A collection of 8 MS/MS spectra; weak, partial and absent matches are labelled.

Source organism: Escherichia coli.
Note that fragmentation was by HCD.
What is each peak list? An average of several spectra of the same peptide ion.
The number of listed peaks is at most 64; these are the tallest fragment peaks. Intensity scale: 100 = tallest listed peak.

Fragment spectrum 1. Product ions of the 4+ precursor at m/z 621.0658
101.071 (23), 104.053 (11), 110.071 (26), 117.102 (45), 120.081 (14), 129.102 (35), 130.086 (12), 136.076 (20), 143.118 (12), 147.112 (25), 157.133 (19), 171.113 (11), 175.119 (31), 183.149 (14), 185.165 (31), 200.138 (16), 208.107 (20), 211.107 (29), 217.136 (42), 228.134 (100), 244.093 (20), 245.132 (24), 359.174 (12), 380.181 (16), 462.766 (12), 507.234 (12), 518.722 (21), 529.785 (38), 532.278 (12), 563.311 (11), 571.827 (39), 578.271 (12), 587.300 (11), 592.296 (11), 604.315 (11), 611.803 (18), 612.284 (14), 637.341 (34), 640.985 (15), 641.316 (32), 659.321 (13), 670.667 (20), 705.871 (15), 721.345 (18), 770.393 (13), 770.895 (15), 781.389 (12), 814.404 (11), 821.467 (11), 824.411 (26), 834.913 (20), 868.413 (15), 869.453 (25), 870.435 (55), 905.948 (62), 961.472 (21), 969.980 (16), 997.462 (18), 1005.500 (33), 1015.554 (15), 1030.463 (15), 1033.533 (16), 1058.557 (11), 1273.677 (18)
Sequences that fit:
1. VQMLAQAAEEHPLHGGTGIAHT[Carbamidomethyl]R | near certain
Matched intensity: 50%; Bonds covered: 13 of 22
Interpreted peaks:
101.071 23 immonium Q
104.053 11 immonium M
110.071 26 immonium H
117.102 45 unassigned
120.081 14 unassigned
129.102 35 unassigned
130.086 12 unassigned
136.076 20 unassigned
143.118 12 int GI-CO
147.112 25 unassigned
157.133 19 unassigned
171.113 11 int GI
175.119 31 y1
183.149 14 unassigned
185.165 31 unassigned
200.138 16 a2
208.107 20 unassigned
211.107 29 b2-NH3
217.136 42 int ML-CO
228.134 100 b2
244.093 20 unassigned
245.132 24 int ML
359.174 12 b3
380.181 16 unassigned
462.766 12 unassigned
507.234 12 unassigned
518.722 21 unassigned
529.785 38 unassigned
532.278 12 y10^2
563.311 11 unassigned
571.827 39 unassigned
578.271 12 unassigned
587.300 11 unassigned
592.296 11 unassigned
604.315 11 unassigned
611.803 18 unassigned
612.284 14 unassigned
637.341 34 y12^2
640.985 15 unassigned
641.316 32 unassigned
659.321 13 unassigned
670.667 20 y19^3
705.871 15 y13^2
721.345 18 unassigned
770.393 13 y14^2
770.895 15 y14^2 M+1
781.389 12 unassigned
814.404 11 unassigned
821.467 11 unassigned
824.411 26 unassigned
834.913 20 y15^2
868.413 15 unassigned
869.453 25 y8
870.435 55 y16^2
905.948 62 y17^2
961.472 21 y18-NH3^2
969.980 16 y18^2
997.462 18 unassigned
1005.500 33 y19^2
1015.554 15 unassigned
1030.463 15 unassigned
1033.533 16 unassigned
1058.557 11 unassigned
1273.677 18 y12

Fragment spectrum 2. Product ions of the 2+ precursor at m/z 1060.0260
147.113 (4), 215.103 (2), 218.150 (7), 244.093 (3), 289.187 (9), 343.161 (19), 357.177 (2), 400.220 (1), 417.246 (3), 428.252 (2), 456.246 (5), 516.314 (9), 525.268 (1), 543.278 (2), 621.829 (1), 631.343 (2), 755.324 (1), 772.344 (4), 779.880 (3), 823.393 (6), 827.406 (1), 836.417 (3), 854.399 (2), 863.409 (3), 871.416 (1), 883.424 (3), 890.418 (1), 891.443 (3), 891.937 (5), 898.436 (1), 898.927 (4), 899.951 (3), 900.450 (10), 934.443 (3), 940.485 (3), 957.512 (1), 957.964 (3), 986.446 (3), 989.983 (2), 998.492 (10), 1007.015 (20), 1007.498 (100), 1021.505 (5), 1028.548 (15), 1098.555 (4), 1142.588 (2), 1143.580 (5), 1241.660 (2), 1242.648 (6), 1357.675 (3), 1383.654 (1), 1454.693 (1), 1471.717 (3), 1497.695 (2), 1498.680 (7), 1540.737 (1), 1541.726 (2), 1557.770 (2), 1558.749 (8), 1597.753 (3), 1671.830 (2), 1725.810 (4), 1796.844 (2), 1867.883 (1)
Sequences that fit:
1. VDQLSNDVNA[Trimethyl]M[Oxidation]RSDVQAAK | near certain
Matched intensity: 24%; Bonds covered: 13 of 18
Interpreted peaks:
147.113 4 y1
215.103 2 b2
218.150 7 y2
244.093 3 unassigned
289.187 9 y3
343.161 19 b3
357.177 2 int DQL
400.220 1 y4-NH3
417.246 3 y4
428.252 2 a4
456.246 5 b4
516.314 9 y5
525.268 1 b5-H2O
543.278 2 b5
621.829 1 unassigned
631.343 2 y6
755.324 1 b7-NH3
772.344 4 b7
779.880 3 y14-H2O^2
823.393 6 unassigned
827.406 1 unassigned
836.417 3 unassigned
854.399 2 unassigned
863.409 3 unassigned
871.416 1 b8
883.424 3 unassigned
890.418 1 unassigned
891.443 3 unassigned
891.937 5 unassigned
898.436 1 unassigned
898.927 4 unassigned
899.951 3 unassigned
900.450 10 unassigned
934.443 3 unassigned
940.485 3 unassigned
957.512 1 y9-CH4SO
957.964 3 unassigned
986.446 3 unassigned
989.983 2 unassigned
998.492 10 unassigned
1007.015 20 unassigned
1007.498 100 unassigned
1021.505 5 y9
1028.548 15 unassigned
1098.555 4 unassigned
1142.588 2 unassigned
1143.580 5 unassigned
1241.660 2 unassigned
1242.648 6 unassigned
1357.675 3 unassigned
1383.654 1 unassigned
1454.693 1 unassigned
1471.717 3 unassigned
1497.695 2 unassigned
1498.680 7 unassigned
1540.737 1 unassigned
1541.726 2 unassigned
1557.770 2 unassigned
1558.749 8 unassigned
1597.753 3 unassigned
1671.830 2 unassigned
1725.810 4 unassigned
1796.844 2 unassigned
1867.883 1 unassigned

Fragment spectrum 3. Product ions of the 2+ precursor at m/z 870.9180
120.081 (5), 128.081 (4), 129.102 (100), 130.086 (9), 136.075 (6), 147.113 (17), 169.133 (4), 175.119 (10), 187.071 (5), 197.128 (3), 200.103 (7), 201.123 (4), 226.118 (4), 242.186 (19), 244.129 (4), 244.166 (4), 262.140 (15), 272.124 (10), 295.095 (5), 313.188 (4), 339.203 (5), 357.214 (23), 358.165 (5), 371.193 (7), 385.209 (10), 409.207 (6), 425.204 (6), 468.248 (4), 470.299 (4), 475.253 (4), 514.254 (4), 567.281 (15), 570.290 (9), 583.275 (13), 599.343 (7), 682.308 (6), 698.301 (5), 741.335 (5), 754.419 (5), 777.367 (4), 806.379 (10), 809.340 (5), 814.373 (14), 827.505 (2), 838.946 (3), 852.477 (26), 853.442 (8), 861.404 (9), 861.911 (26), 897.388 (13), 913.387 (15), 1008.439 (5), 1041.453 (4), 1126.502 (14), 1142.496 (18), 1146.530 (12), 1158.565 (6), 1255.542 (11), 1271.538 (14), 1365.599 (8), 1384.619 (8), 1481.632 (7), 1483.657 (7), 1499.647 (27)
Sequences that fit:
1. LKDLETQSQDGTF[Oxidation]DK | near certain
Matched intensity: 58%; Bonds covered: 12 of 14
Interpreted peaks:
120.081 5 immonium F
128.081 4 unassigned
129.102 100 y1-H2O
130.086 9 y1-NH3
136.075 6 unassigned
147.113 17 y1
169.133 4 unassigned
175.119 10 unassigned
187.071 5 unassigned
197.128 3 unassigned
200.103 7 unassigned
201.123 4 unassigned
226.118 4 unassigned
242.186 19 b2
244.129 4 y2-H2O
244.166 4 unassigned
262.140 15 y2
272.124 10 unassigned
295.095 5 unassigned
313.188 4 unassigned
339.203 5 b3-H2O
357.214 23 b3
358.165 5 int DLE
371.193 7 unassigned
385.209 10 unassigned
409.207 6 unassigned
425.204 6 y3
468.248 4 unassigned
470.299 4 b4
475.253 4 unassigned
514.254 4 unassigned
567.281 15 unassigned
570.290 9 unassigned
583.275 13 y5
599.343 7 b5
682.308 6 unassigned
698.301 5 y6
741.335 5 unassigned
754.419 5 unassigned
777.367 4 unassigned
806.379 10 unassigned
809.340 5 y7-NH3
814.373 14 y14^2
827.505 2 unassigned
838.946 3 unassigned
852.477 26 unassigned
853.442 8 unassigned
861.404 9 unassigned
861.911 26 prec-H2O^2
897.388 13 unassigned
913.387 15 y8
1008.439 5 unassigned
1041.453 4 y9
1126.502 14 unassigned
1142.496 18 y10
1146.530 12 unassigned
1158.565 6 b10
1255.542 11 unassigned
1271.538 14 y11
1365.599 8 unassigned
1384.619 8 y12
1481.632 7 y13-H2O
1483.657 7 unassigned
1499.647 27 y13

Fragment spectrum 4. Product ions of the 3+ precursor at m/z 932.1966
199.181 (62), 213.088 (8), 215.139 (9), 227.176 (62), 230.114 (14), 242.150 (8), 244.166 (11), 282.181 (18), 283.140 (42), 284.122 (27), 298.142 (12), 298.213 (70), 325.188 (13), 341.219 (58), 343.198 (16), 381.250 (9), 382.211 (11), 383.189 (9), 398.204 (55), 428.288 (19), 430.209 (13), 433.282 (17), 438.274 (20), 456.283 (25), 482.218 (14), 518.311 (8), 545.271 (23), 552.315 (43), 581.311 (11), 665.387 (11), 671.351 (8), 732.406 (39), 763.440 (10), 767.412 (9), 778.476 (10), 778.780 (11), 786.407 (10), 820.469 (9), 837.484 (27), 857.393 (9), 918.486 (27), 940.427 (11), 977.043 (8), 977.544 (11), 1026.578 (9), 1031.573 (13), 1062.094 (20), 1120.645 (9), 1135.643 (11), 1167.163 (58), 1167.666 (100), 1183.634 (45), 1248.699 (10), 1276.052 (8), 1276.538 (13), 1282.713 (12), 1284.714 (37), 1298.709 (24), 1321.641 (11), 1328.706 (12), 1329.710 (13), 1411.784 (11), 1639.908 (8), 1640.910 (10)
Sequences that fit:
1. LIAYPIAVEALSLIY[Nitrosyl]NKDLLPNPPK | very likely
Matched intensity: 41%; Bonds covered: 11 of 24
Interpreted peaks:
199.181 62 a2
213.088 8 unassigned
215.139 9 unassigned
227.176 62 b2
230.114 14 unassigned
242.150 8 unassigned
244.166 11 y2
282.181 18 int PIA
283.140 42 unassigned
284.122 27 unassigned
298.142 12 unassigned
298.213 70 b3
325.188 13 int LPN
341.219 58 y3
343.198 16 unassigned
381.250 9 int PIAV
382.211 11 unassigned
383.189 9 unassigned
398.204 55 unassigned
428.288 19 unassigned
430.209 13 unassigned
433.282 17 unassigned
438.274 20 int LLPN
456.283 25 unassigned
482.218 14 unassigned
518.311 8 unassigned
545.271 23 unassigned
552.315 43 y5
581.311 11 unassigned
665.387 11 y6
671.351 8 unassigned
732.406 39 unassigned
763.440 10 unassigned
767.412 9 unassigned
778.476 10 y7
778.780 11 unassigned
786.407 10 unassigned
820.469 9 unassigned
837.484 27 unassigned
857.393 9 unassigned
918.486 27 unassigned
940.427 11 unassigned
977.043 8 unassigned
977.544 11 y17^2
1026.578 9 unassigned
1031.573 13 unassigned
1062.094 20 unassigned
1120.645 9 unassigned
1135.643 11 y10
1167.163 58 unassigned
1167.666 100 y21^2
1183.634 45 unassigned
1248.699 10 unassigned
1276.052 8 unassigned
1276.538 13 unassigned
1282.713 12 unassigned
1284.714 37 y23^2
1298.709 24 unassigned
1321.641 11 unassigned
1328.706 12 unassigned
1329.710 13 unassigned
1411.784 11 unassigned
1639.908 8 unassigned
1640.910 10 y14

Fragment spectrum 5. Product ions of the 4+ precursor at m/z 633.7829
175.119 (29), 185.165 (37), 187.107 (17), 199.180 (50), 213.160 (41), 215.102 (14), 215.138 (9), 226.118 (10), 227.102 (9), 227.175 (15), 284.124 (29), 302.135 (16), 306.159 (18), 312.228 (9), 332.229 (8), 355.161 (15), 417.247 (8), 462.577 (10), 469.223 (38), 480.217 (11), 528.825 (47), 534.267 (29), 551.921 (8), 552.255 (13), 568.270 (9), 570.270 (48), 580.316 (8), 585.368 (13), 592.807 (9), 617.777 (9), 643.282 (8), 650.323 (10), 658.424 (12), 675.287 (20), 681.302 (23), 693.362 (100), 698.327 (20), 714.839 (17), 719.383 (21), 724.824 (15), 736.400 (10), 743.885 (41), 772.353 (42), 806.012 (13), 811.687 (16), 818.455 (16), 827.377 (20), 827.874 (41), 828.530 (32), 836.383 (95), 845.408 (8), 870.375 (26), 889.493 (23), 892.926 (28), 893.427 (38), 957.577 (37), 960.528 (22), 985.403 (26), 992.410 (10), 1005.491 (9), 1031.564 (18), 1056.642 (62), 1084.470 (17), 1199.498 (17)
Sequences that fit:
1. VDGLH[Carbamidomethyl]YFSDNKDVDGDQTYMR | toss-up
2. VDGLHYFSDNK[Carbamidomethyl]DVDGDQTYMR | long shot
3. VDGLHYFSD[Carbamidomethyl]NKDVDGDQTYMR | long shot
4. [Carbamidomethyl]-VDGLHYFSDNKDVDGDQTYMR | long shot
The fragments leave the site open.
Interpreted peaks (first sequence):
175.119 29 y1
185.165 37 unassigned
187.107 17 a2
199.180 50 unassigned
213.160 41 unassigned
215.102 14 b2
215.138 9 unassigned
226.118 10 unassigned
227.102 9 unassigned
227.175 15 unassigned
284.124 29 unassigned
302.135 16 unassigned
306.159 18 y2
312.228 9 unassigned
332.229 8 unassigned
355.161 15 unassigned
417.247 8 unassigned
462.577 10 unassigned
469.223 38 y3
480.217 11 int DGLH[Carbamidomethyl]
528.825 47 unassigned
534.267 29 unassigned
551.921 8 unassigned
552.255 13 y4-H2O
568.270 9 unassigned
570.270 48 y4
580.316 8 unassigned
585.368 13 unassigned
592.807 9 unassigned
617.777 9 unassigned
643.282 8 unassigned
650.323 10 unassigned
658.424 12 unassigned
675.287 20 unassigned
681.302 23 y5-NH3
693.362 100 unassigned
698.327 20 y5
714.839 17 unassigned
719.383 21 unassigned
724.824 15 b12^2
736.400 10 unassigned
743.885 41 unassigned
772.353 42 unassigned
806.012 13 unassigned
811.687 16 y20^3
818.455 16 unassigned
827.377 20 unassigned
827.874 41 unassigned
828.530 32 unassigned
836.383 95 unassigned
845.408 8 unassigned
870.375 26 y7
889.493 23 unassigned
892.926 28 unassigned
893.427 38 unassigned
957.577 37 unassigned
960.528 22 unassigned
985.403 26 y8
992.410 10 unassigned
1005.491 9 unassigned
1031.564 18 unassigned
1056.642 62 unassigned
1084.470 17 y9
1199.498 17 y10

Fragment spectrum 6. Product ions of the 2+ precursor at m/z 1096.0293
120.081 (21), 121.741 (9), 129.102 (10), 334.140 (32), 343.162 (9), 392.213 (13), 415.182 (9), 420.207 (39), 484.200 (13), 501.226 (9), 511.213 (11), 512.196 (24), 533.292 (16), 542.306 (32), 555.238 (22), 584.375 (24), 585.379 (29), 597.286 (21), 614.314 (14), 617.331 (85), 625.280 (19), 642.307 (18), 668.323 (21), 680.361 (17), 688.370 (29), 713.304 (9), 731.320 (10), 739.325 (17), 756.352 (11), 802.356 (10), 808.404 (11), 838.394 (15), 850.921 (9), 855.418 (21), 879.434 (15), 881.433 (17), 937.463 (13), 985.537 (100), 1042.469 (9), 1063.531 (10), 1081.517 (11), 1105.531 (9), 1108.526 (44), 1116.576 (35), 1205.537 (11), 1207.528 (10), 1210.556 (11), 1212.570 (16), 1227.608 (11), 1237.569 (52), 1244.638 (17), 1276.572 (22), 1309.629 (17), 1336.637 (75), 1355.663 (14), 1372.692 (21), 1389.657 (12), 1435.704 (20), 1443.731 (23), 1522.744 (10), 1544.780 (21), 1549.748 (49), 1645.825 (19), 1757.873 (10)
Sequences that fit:
1. LGEDNINVVEGNEQFIS[Formyl]ASK | toss-up
2. LGEDNINVVEGNEQFISAS[Formyl]K | toss-up
The fragments leave the site open.
Interpreted peaks (first sequence):
120.081 21 immonium F
121.741 9 unassigned
129.102 10 y1-H2O
334.140 32 unassigned
343.162 9 int DNI
392.213 13 unassigned
415.182 9 b4
420.207 39 y4
484.200 13 unassigned
501.226 9 unassigned
511.213 11 b5-H2O
512.196 24 b5-NH3
533.292 16 y5
542.306 32 unassigned
555.238 22 unassigned
584.375 24 unassigned
585.379 29 unassigned
597.286 21 unassigned
614.314 14 a6
617.331 85 unassigned
625.280 19 b6-NH3
642.307 18 b6
668.323 21 unassigned
680.361 17 y6
688.370 29 unassigned
713.304 9 unassigned
731.320 10 unassigned
739.325 17 b7-NH3
756.352 11 b7
802.356 10 unassigned
808.404 11 unassigned
838.394 15 b8-NH3
850.921 9 unassigned
855.418 21 b8
879.434 15 unassigned
881.433 17 unassigned
937.463 13 y8
985.537 100 unassigned
1042.469 9 unassigned
1063.531 10 unassigned
1081.517 11 unassigned
1105.531 9 unassigned
1108.526 44 y10
1116.576 35 unassigned
1205.537 11 unassigned
1207.528 10 unassigned
1210.556 11 unassigned
1212.570 16 unassigned
1227.608 11 unassigned
1237.569 52 y11
1244.638 17 unassigned
1276.572 22 unassigned
1309.629 17 unassigned
1336.637 75 y12
1355.663 14 unassigned
1372.692 21 unassigned
1389.657 12 unassigned
1435.704 20 y13
1443.731 23 unassigned
1522.744 10 unassigned
1544.780 21 unassigned
1549.748 49 y14
1645.825 19 unassigned
1757.873 10 unassigned

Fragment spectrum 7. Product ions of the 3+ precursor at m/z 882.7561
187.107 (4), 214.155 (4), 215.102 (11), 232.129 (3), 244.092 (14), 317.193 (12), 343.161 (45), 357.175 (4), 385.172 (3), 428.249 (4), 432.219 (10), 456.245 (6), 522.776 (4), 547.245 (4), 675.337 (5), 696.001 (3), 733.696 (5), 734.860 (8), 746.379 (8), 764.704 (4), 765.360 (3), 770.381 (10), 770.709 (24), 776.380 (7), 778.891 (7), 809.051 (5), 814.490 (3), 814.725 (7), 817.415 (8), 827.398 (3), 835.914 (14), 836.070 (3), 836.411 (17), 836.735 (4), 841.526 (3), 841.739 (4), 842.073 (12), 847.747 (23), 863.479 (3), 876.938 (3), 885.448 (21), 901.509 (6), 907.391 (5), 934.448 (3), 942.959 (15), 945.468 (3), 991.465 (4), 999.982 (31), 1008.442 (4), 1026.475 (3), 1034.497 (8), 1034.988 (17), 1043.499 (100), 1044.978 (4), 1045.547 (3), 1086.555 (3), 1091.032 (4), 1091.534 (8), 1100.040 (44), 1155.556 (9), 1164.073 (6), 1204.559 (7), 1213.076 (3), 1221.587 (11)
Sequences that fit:
1. VDQLSNDVNAMRS[Carbamidomethyl]DVQAAKDDAAR | very likely
Matched intensity: 20%; Bonds covered: 11 of 23
Interpreted peaks:
187.107 4 a2
214.155 4 unassigned
215.102 11 b2
232.129 3 unassigned
244.092 14 unassigned
317.193 12 y3
343.161 45 b3
357.175 4 int DQL
385.172 3 unassigned
428.249 4 a4
432.219 10 y4
456.245 6 b4
522.776 4 y10^2
547.245 4 y5
675.337 5 y6
696.001 3 unassigned
733.696 5 unassigned
734.860 8 unassigned
746.379 8 y7
764.704 4 unassigned
765.360 3 unassigned
770.381 10 unassigned
770.709 24 unassigned
776.380 7 unassigned
778.891 7 unassigned
809.051 5 unassigned
814.490 3 unassigned
814.725 7 unassigned
817.415 8 y8
827.398 3 unassigned
835.914 14 unassigned
836.070 3 unassigned
836.411 17 unassigned
836.735 4 unassigned
841.526 3 unassigned
841.739 4 unassigned
842.073 12 unassigned
847.747 23 unassigned
863.479 3 unassigned
876.938 3 unassigned
885.448 21 unassigned
901.509 6 unassigned
907.391 5 unassigned
934.448 3 unassigned
942.959 15 unassigned
945.468 3 y9
991.465 4 unassigned
999.982 31 unassigned
1008.442 4 unassigned
1026.475 3 unassigned
1034.497 8 unassigned
1034.988 17 unassigned
1043.499 100 unassigned
1044.978 4 unassigned
1045.547 3 unassigned
1086.555 3 unassigned
1091.032 4 unassigned
1091.534 8 unassigned
1100.040 44 unassigned
1155.556 9 unassigned
1164.073 6 unassigned
1204.559 7 unassigned
1213.076 3 unassigned
1221.587 11 unassigned

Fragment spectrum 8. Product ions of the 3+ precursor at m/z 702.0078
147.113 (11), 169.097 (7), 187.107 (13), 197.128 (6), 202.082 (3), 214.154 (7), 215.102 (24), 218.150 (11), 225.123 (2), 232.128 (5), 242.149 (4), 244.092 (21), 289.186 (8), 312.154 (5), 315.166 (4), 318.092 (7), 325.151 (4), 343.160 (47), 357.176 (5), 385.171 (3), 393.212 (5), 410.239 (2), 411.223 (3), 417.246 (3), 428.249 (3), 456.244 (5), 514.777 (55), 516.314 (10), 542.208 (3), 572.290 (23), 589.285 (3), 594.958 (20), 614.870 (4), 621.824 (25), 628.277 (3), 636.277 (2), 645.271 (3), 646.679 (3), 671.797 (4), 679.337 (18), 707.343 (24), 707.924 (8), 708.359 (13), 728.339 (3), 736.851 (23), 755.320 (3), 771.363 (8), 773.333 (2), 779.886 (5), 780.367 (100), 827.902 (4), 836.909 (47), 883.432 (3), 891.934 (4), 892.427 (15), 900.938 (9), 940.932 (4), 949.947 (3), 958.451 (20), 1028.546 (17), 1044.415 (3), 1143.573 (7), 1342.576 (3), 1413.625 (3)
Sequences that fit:
1. VDQLSNDVNAM[Carbamyl]RSDVQAAK | very likely
Matched intensity: 20%; Bonds covered: 8 of 18
Interpreted peaks:
147.113 11 y1
169.097 7 unassigned
187.107 13 a2
197.128 6 unassigned
202.082 3 unassigned
214.154 7 unassigned
215.102 24 b2
218.150 11 y2
225.123 2 unassigned
232.128 5 unassigned
242.149 4 unassigned
244.092 21 unassigned
289.186 8 y3
312.154 5 unassigned
315.166 4 a3
318.092 7 unassigned
325.151 4 b3-H2O
343.160 47 b3
357.176 5 unassigned
385.171 3 unassigned
393.212 5 unassigned
410.239 2 unassigned
411.223 3 unassigned
417.246 3 y4
428.249 3 a4
456.244 5 b4
514.777 55 unassigned
516.314 10 y5
542.208 3 unassigned
572.290 23 unassigned
589.285 3 unassigned
594.958 20 unassigned
614.870 4 unassigned
621.824 25 unassigned
628.277 3 unassigned
636.277 2 unassigned
645.271 3 unassigned
646.679 3 unassigned
671.797 4 unassigned
679.337 18 unassigned
707.343 24 unassigned
707.924 8 unassigned
708.359 13 unassigned
728.339 3 b13-H2O^2
736.851 23 unassigned
755.320 3 b7-NH3
771.363 8 unassigned
773.333 2 unassigned
779.886 5 unassigned
780.367 100 unassigned
827.902 4 unassigned
836.909 47 unassigned
883.432 3 unassigned
891.934 4 unassigned
892.427 15 unassigned
900.938 9 unassigned
940.932 4 unassigned
949.947 3 unassigned
958.451 20 unassigned
1028.546 17 unassigned
1044.415 3 unassigned
1143.573 7 unassigned
1342.576 3 unassigned
1413.625 3 unassigned